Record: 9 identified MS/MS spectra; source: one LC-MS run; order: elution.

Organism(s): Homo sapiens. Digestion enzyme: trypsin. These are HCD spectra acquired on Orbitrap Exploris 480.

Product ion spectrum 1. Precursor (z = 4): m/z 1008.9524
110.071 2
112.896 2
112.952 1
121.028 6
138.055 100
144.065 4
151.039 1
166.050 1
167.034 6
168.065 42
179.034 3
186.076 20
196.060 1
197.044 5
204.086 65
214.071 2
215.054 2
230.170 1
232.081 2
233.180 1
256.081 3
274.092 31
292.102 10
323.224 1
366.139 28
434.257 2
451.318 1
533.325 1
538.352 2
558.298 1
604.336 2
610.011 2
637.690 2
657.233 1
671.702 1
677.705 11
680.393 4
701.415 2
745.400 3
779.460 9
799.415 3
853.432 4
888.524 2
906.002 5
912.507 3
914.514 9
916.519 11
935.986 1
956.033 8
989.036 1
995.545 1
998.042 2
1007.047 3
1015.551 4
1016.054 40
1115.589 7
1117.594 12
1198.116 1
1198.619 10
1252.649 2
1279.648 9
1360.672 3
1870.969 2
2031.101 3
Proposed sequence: (tmtpro)-EVFVHPN(HexNAc4Hex5NeuAc2)YSK(tmtpro)
Est. probability: 90%
Mods: a TMTpro tag on the N-terminus, an N-glycan of composition HexNAc4Hex5NeuAc2 on N7 and a TMTpro tag on K10
Monoisotopic mass: 4031.7901 Da
Precursor error: -2.4 ppm
Intensity explained: 84%
Source protein: Vitamin K-dependent protein C (PROC, P04070)
Peak labels:
110.071 2 imm(H)
112.896 2 ?
112.952 1 ?
121.028 6 ?
138.055 100 ox HexNAc fragment
144.065 4 ox HexNAc fragment
151.039 1 ?
166.050 1 ?
167.034 6 ?
168.065 42 ox HexNAc-2H2O
179.034 3 ?
186.076 20 ox HexNAc-H2O
196.060 1 ?
197.044 5 ?
204.086 65 ox HexNAc
214.071 2 ?
215.054 2 ?
230.170 1 ?
232.081 2 ?
233.180 1 ?
256.081 3 ?
274.092 31 ox NeuAc-H2O
292.102 10 ox NeuAc
323.224 1 ?
366.139 28 ox HexHexNAc
434.257 2 b1
451.318 1 y1
533.325 1 b2
538.352 2 y2
558.298 1 ?
604.336 2 ?
610.011 2 Y0^3+
637.690 2 ?
657.233 1 ox HexHexNAcNeuAc
671.702 1 ?
677.705 11 Y1^3+
680.393 4 b3
701.415 2 y3
745.400 3 Y2^3+
779.460 9 b4
799.415 3 Y3^3+
853.432 4 Y4^3+
888.524 2 a5
906.002 5 ?
912.507 3 y5
914.514 9 Y0^2+
916.519 11 b5
935.986 1 ?
956.033 8 ?
989.036 1 ?
995.545 1 ?
998.042 2 ?
1007.047 3 ?
1015.551 4 ?
1016.054 40 Y1^2+
1115.589 7 ?
1117.594 12 Y2^2+
1198.116 1 ?
1198.619 10 Y3^2+
1252.649 2 ?
1279.648 9 Y4^2+
1360.672 3 b9-NH3
1870.969 2 ?
2031.101 3 Y1

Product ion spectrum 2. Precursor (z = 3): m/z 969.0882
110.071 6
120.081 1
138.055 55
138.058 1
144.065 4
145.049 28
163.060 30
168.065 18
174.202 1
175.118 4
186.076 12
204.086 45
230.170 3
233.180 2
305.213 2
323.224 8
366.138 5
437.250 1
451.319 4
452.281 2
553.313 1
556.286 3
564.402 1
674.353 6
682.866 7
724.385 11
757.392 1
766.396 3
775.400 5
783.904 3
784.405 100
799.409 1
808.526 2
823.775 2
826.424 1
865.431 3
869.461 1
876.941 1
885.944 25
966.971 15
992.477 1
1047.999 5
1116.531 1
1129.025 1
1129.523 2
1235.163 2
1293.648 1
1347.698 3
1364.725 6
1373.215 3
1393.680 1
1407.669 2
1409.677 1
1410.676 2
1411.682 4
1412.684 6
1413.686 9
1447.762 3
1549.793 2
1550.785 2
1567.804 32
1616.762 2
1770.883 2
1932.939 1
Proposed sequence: (tmtpro)-FN(HexNAc2Hex7)GSVSFFR
Est. probability: 90%
Mods: a TMTpro tag on the N-terminus and an N-glycan of composition HexNAc2Hex7 on N2
Monoisotopic mass: 2904.2494 Da
Precursor error: -2.3 ppm
Intensity explained: 69%
Source protein: Microfibril-associated glycoprotein 4 (MFAP4, P55083)
Peak labels:
110.071 6 ?
120.081 1 imm(F)
138.055 55 ox HexNAc fragment
138.058 1 ?
144.065 4 ox HexNAc fragment
145.049 28 ?
163.060 30 ?
168.065 18 ox HexNAc-2H2O
174.202 1 ?
175.118 4 y1
186.076 12 ox HexNAc-H2O
204.086 45 ox HexNAc
230.170 3 ?
233.180 2 ?
305.213 2 intact tag
323.224 8 ?
366.138 5 ox HexHexNAc
437.250 1 ?
451.319 4 ?
452.281 2 b1
553.313 1 ?
556.286 3 y4
564.402 1 ?
674.353 6 ?
682.866 7 Y0^2+
724.385 11 y6-H2O
757.392 1 ?
766.396 3 ?
775.400 5 ?
783.904 3 ?
784.405 100 Y1^2+
799.409 1 y7
808.526 2 ?
823.775 2 ?
826.424 1 ?
865.431 3 ?
869.461 1 ?
876.941 1 ?
885.944 25 Y2^2+
966.971 15 Y3^2+
992.477 1 ?
1047.999 5 Y4^2+
1116.531 1 ?
1129.025 1 Y5^2+
1129.523 2 Y5^2+ 13C
1235.163 2 ?
1293.648 1 ?
1347.698 3 ?
1364.725 6 Y0
1373.215 3 ?
1393.680 1 ?
1407.669 2 ?
1409.677 1 ?
1410.676 2 ?
1411.682 4 ?
1412.684 6 ?
1413.686 9 ?
1447.762 3 ?
1549.793 2 ?
1550.785 2 ?
1567.804 32 Y1
1616.762 2 ?
1770.883 2 Y2
1932.939 1 Y3

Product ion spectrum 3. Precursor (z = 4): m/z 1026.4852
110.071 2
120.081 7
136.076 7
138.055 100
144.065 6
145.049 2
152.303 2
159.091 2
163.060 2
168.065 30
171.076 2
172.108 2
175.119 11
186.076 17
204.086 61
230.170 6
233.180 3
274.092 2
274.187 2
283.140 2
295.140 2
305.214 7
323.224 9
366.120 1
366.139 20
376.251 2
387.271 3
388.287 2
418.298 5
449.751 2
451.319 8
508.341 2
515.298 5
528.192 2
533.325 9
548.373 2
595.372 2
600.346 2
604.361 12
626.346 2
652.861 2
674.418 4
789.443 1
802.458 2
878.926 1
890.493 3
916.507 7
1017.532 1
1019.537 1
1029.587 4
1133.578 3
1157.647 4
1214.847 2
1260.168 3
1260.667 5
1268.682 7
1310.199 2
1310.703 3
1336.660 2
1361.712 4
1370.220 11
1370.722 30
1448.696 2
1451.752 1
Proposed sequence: (tmtpro)-LDAPTNLQFVNETDSTVLVR plus an N-glycan near 1566 Da; its composition is open, taking the precursor as the M+1 isotope peak
Est. probability: 90%
Peak labels:
110.071 2 ?
120.081 7 imm(F)
136.076 7 ?
138.055 100 ox HexNAc fragment
144.065 6 ox HexNAc fragment
145.049 2 ?
152.303 2 ?
159.091 2 ?
163.060 2 ?
168.065 30 ox HexNAc-2H2O
171.076 2 ?
172.108 2 ?
175.119 11 y1
186.076 17 ox HexNAc-H2O
204.086 61 ox HexNAc
230.170 6 ?
233.180 3 ?
274.092 2 ?
274.187 2 y2
283.140 2 ?
295.140 2 ?
305.214 7 intact tag
323.224 9 ?
366.120 1 ?
366.139 20 ox HexHexNAc
376.251 2 ?
387.271 3 y3
388.287 2 ?
418.298 5 b1
449.751 2 ?
451.319 8 ?
508.341 2 ?
515.298 5 ?
528.192 2 ox Hex2HexNAc
533.325 9 b2
548.373 2 ?
595.372 2 ?
600.346 2 ?
604.361 12 b3
626.346 2 ?
652.861 2 ?
674.418 4 y6
789.443 1 y7
802.458 2 b5
878.926 1 ?
890.493 3 y8
916.507 7 b6
1017.532 1 ?
1019.537 1 y9
1029.587 4 b7
1133.578 3 y10
1157.647 4 b8
1214.847 2 ?
1260.168 3 ?
1260.667 5 ?
1268.682 7 Y0^2+
1310.199 2 ?
1310.703 3 ?
1336.660 2 ?
1361.712 4 y12-H2O
1370.220 11 Y1^2+
1370.722 30 Y1^2+ 13C
1448.696 2 ?
1451.752 1 ?

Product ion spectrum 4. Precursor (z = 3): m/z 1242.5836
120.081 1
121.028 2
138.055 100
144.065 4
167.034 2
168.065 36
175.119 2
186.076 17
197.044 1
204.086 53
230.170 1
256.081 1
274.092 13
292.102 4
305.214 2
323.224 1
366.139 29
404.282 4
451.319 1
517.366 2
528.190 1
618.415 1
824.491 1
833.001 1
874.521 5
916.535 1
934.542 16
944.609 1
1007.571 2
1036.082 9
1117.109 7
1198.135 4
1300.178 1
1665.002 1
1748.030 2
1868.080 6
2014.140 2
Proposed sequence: (tmtpro)-VITVQVAN(HexNAc4Hex5Fuc1NeuAc1)FTLR via the M+1 peak
Est. probability: 90%
Mods: a TMTpro tag on the N-terminus and an N-glycan of composition HexNAc4Hex5Fuc1NeuAc1 on N8
Monoisotopic mass: 3723.7295 Da
Intensity explained: 94%
Source protein: IgGFc-binding protein (FCGBP, Q9Y6R7)
Peak labels:
120.081 1 imm(F)
121.028 2 ?
138.055 100 ox HexNAc fragment
144.065 4 ox HexNAc fragment
167.034 2 ?
168.065 36 ox HexNAc-2H2O
175.119 2 y1
186.076 17 ox HexNAc-H2O
197.044 1 ?
204.086 53 ox HexNAc
230.170 1 ?
256.081 1 ?
274.092 13 ox NeuAc-H2O
292.102 4 ox NeuAc
305.214 2 intact tag
323.224 1 ?
366.139 29 ox HexHexNAc
404.282 4 b1
451.319 1 ?
517.366 2 b2
528.190 1 ox Hex2HexNAc
618.415 1 b3
824.491 1 ?
833.001 1 Y0^2+
874.521 5 ?
916.535 1 ?
934.542 16 Y1^2+
944.609 1 b6
1007.571 2 Y1+Fuc^2+
1036.082 9 Y2^2+
1117.109 7 Y3^2+
1198.135 4 Y4^2+
1300.178 1 ?
1665.002 1 Y0
1748.030 2 ?
1868.080 6 Y1
2014.140 2 Y1+Fuc

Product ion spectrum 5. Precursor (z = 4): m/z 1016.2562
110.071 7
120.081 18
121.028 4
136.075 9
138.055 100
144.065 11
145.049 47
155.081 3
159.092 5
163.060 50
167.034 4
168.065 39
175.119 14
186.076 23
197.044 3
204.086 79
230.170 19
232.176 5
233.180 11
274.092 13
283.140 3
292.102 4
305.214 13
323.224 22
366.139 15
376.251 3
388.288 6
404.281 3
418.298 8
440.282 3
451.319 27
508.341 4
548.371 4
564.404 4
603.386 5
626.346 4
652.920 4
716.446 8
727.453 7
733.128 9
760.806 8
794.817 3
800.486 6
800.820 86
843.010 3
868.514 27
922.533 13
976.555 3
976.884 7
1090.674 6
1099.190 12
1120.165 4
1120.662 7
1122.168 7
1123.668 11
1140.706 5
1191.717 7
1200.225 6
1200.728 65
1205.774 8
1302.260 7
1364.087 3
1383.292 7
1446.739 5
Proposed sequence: (tmtpro)-LNFTLVGK(tmtpro)PLLAFR carrying about 1865 Da of N-glycan of unsettled composition
Est. probability: 90%
Peak labels:
110.071 7 ?
120.081 18 imm(F)
121.028 4 ?
136.075 9 ?
138.055 100 ox HexNAc fragment
144.065 11 ox HexNAc fragment
145.049 47 ?
155.081 3 ?
159.092 5 ?
163.060 50 ?
167.034 4 ?
168.065 39 ox HexNAc-2H2O
175.119 14 y1
186.076 23 ox HexNAc-H2O
197.044 3 ?
204.086 79 ox HexNAc
230.170 19 ?
232.176 5 ?
233.180 11 ?
274.092 13 ?
283.140 3 ?
292.102 4 ?
305.214 13 intact tag
323.224 22 ?
366.139 15 ox HexHexNAc
376.251 3 ?
388.288 6 ?
404.281 3 ?
418.298 8 b1
440.282 3 ?
451.319 27 ?
508.341 4 ?
548.371 4 ?
564.404 4 ?
603.386 5 y8^2+
626.346 4 ?
652.920 4 y9^2+
716.446 8 y6
727.453 7 ?
733.128 9 Y0^3+
760.806 8 ?
794.817 3 ?
800.486 6 ?
800.820 86 Y1^3+
843.010 3 ?
868.514 27 Y2^3+
922.533 13 Y3^3+
976.555 3 Y4^3+
976.884 7 Y4^3+ 13C
1090.674 6 ?
1099.190 12 Y0^2+
1120.165 4 ?
1120.662 7 ?
1122.168 7 ?
1123.668 11 ?
1140.706 5 ?
1191.717 7 ?
1200.225 6 ?
1200.728 65 Y1^2+
1205.774 8 y8
1302.260 7 Y2^2+
1364.087 3 ?
1383.292 7 Y3^2+
1446.739 5 ?

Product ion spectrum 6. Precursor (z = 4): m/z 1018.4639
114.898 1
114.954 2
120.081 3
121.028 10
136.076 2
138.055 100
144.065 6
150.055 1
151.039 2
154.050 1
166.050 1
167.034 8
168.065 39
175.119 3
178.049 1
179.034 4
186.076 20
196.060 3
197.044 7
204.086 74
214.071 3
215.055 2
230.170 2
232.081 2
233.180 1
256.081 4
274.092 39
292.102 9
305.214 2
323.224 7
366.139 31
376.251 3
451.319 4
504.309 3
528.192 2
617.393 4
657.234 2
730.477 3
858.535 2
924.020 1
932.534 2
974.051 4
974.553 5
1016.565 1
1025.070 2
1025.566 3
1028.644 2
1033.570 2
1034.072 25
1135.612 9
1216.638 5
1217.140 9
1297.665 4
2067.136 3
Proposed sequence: (tmtpro)-AQLLQGLGFN(HexNAc4Hex5NeuAc2)LTER via the M+2 peak
Est. probability: 90%
Mods: a TMTpro tag on the N-terminus and an N-glycan of composition HexNAc4Hex5NeuAc2 on N10
Monoisotopic mass: 4067.8263 Da
Intensity explained: 83%
Source protein: Corticosteroid-binding globulin (SERPINA6, P08185)
Peak labels:
114.898 1 ?
114.954 2 ?
120.081 3 imm(F)
121.028 10 ?
136.076 2 ?
138.055 100 ox HexNAc fragment
144.065 6 ox HexNAc fragment
150.055 1 ?
151.039 2 ?
154.050 1 ?
166.050 1 ?
167.034 8 ?
168.065 39 ox HexNAc-2H2O
175.119 3 y1
178.049 1 ?
179.034 4 ?
186.076 20 ox HexNAc-H2O
196.060 3 ?
197.044 7 ?
204.086 74 ox HexNAc
214.071 3 ?
215.055 2 ?
230.170 2 ?
232.081 2 ?
233.180 1 ?
256.081 4 ?
274.092 39 ox NeuAc-H2O
292.102 9 ox NeuAc
305.214 2 intact tag
323.224 7 ?
366.139 31 ox HexHexNAc
376.251 3 b1
451.319 4 ?
504.309 3 b2
528.192 2 ox Hex2HexNAc
617.393 4 b3
657.234 2 ox HexHexNAcNeuAc
730.477 3 b4
858.535 2 b5
924.020 1 ?
932.534 2 Y0^2+
974.051 4 ?
974.553 5 ?
1016.565 1 ?
1025.070 2 ?
1025.566 3 ?
1028.644 2 b7
1033.570 2 ?
1034.072 25 Y1^2+
1135.612 9 Y2^2+
1216.638 5 Y3^2+
1217.140 9 Y3^2+ 13C
1297.665 4 Y4^2+
2067.136 3 Y1

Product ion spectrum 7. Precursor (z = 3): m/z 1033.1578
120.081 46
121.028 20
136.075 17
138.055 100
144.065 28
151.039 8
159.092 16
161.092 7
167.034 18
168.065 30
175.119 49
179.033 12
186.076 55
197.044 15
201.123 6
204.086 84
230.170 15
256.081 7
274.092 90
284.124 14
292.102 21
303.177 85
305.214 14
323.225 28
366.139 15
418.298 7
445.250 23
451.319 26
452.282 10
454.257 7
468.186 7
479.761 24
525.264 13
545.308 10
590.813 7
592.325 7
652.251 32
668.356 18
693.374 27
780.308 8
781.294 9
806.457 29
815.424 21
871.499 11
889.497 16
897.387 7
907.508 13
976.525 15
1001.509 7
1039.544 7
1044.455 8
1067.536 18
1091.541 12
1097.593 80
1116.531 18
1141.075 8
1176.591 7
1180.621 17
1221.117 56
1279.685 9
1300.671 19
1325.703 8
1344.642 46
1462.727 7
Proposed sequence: (tmtpro)-FSEFWDLDPEVRPTSAVAA and O-linked sugar of composition HexNAc1Hex1NeuAc1 (+656.228 Da), position not fixed by the fragments
Est. probability: 90%
Peak labels:
120.081 46 imm(F)
121.028 20 ?
136.075 17 ?
138.055 100 ox HexNAc fragment
144.065 28 ox HexNAc fragment
151.039 8 ?
159.092 16 imm(W)
161.092 7 y2
167.034 18 ?
168.065 30 ox HexNAc-2H2O
175.119 49 ?
179.033 12 ?
186.076 55 ox HexNAc-H2O
197.044 15 ?
201.123 6 ?
204.086 84 ox HexNAc
230.170 15 ?
256.081 7 ?
274.092 90 ox NeuAc-H2O
284.124 14 ?
292.102 21 ox NeuAc
303.177 85 ?
305.214 14 intact tag
323.225 28 ?
366.139 15 ox HexHexNAc
418.298 7 ?
445.250 23 ?
451.319 26 ?
452.282 10 b1
454.257 7 ?
468.186 7 ?
479.761 24 ?
525.264 13 ?
545.308 10 ?
590.813 7 ?
592.325 7 ?
652.251 32 ?
668.356 18 b3
693.374 27 ?
780.308 8 ?
781.294 9 ?
806.457 29 ?
815.424 21 b4
871.499 11 y9
889.497 16 ?
897.387 7 ?
907.508 13 ?
976.525 15 ?
1001.509 7 b5
1039.544 7 ?
1044.455 8 ?
1067.536 18 ?
1091.541 12 b16^2+
1097.593 80 y11
1116.531 18 b6
1141.075 8 b17^2+
1176.591 7 b18^2+
1180.621 17 ?
1221.117 56 Y0^2+
1279.685 9 ?
1300.671 19 ?
1325.703 8 y13
1344.642 46 b8
1462.727 7 ?

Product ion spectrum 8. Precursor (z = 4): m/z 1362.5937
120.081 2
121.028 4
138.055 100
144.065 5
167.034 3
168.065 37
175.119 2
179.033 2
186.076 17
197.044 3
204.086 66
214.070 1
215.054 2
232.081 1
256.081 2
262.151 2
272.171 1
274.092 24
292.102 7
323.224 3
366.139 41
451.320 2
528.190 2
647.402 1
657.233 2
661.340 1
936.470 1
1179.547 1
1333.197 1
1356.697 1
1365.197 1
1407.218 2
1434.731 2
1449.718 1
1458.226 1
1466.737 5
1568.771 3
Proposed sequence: (tmtpro)-M(ox)LNTSSLLEQLNEQFNWVSR with an N-glycan of about 2718 Da, composition not settled
Est. probability: 90%
Peak labels:
120.081 2 imm(F)
121.028 4 ?
138.055 100 ox HexNAc fragment
144.065 5 ox HexNAc fragment
167.034 3 ?
168.065 37 ox HexNAc-2H2O
175.119 2 y1
179.033 2 ?
186.076 17 ox HexNAc-H2O
197.044 3 ?
204.086 66 ox HexNAc
214.070 1 ?
215.054 2 ?
232.081 1 ?
256.081 2 ?
262.151 2 y2
272.171 1 ?
274.092 24 ?
292.102 7 ?
323.224 3 ?
366.139 41 ox HexHexNAc
451.320 2 ?
528.190 2 ox Hex2HexNAc
647.402 1 ?
657.233 2 ?
661.340 1 y5
936.470 1 y7
1179.547 1 y9
1333.197 1 ?
1356.697 1 ?
1365.197 1 Y0^2+
1407.218 2 ?
1434.731 2 ?
1449.718 1 ?
1458.226 1 ?
1466.737 5 Y1^2+
1568.771 3 ?

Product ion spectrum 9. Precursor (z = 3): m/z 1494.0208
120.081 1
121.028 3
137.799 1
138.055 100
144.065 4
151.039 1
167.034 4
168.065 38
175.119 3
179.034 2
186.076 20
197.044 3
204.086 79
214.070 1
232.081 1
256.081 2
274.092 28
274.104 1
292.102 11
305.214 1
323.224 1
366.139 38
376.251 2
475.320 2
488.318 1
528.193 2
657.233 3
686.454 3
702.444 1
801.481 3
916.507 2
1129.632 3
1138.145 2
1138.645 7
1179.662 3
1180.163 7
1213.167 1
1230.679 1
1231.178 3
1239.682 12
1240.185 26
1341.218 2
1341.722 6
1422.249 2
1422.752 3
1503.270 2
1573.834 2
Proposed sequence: (tmtpro)-AVN(HexNAc4Hex5NeuAc2)ITSENLIDDVVSLIR
Est. probability: 90%
Mods: a TMTpro tag on the N-terminus and an N-glycan of composition HexNAc4Hex5NeuAc2 on N3
Monoisotopic mass: 4479.0480 Da
Precursor error: -1.7 ppm
Intensity explained: 83%
Source protein: Complement component C9 (C9, P02748)
Peak labels:
120.081 1 ?
121.028 3 ?
137.799 1 ?
138.055 100 ox HexNAc fragment
144.065 4 ox HexNAc fragment
151.039 1 ?
167.034 4 ?
168.065 38 ox HexNAc-2H2O
175.119 3 y1
179.034 2 ?
186.076 20 ox HexNAc-H2O
197.044 3 ?
204.086 79 ox HexNAc
214.070 1 ?
232.081 1 ?
256.081 2 ?
274.092 28 ox NeuAc-H2O
274.104 1 ?
292.102 11 ox NeuAc
305.214 1 intact tag
323.224 1 ?
366.139 38 ox HexHexNAc
376.251 2 b1
475.320 2 b2
488.318 1 y4
528.193 2 ox Hex2HexNAc
657.233 3 ox HexHexNAcNeuAc
686.454 3 y6
702.444 1 b4
801.481 3 y7
916.507 2 y8
1129.632 3 ?
1138.145 2 Y0^2+
1138.645 7 ?
1179.662 3 ?
1180.163 7 ?
1213.167 1 ?
1230.679 1 ?
1231.178 3 ?
1239.682 12 y11-NH3
1240.185 26 ?
1341.218 2 Y2^2+
1341.722 6 Y2^2+ 13C
1422.249 2 Y3^2+
1422.752 3 Y3^2+ 13C
1503.270 2 Y4^2+
1573.834 2 y14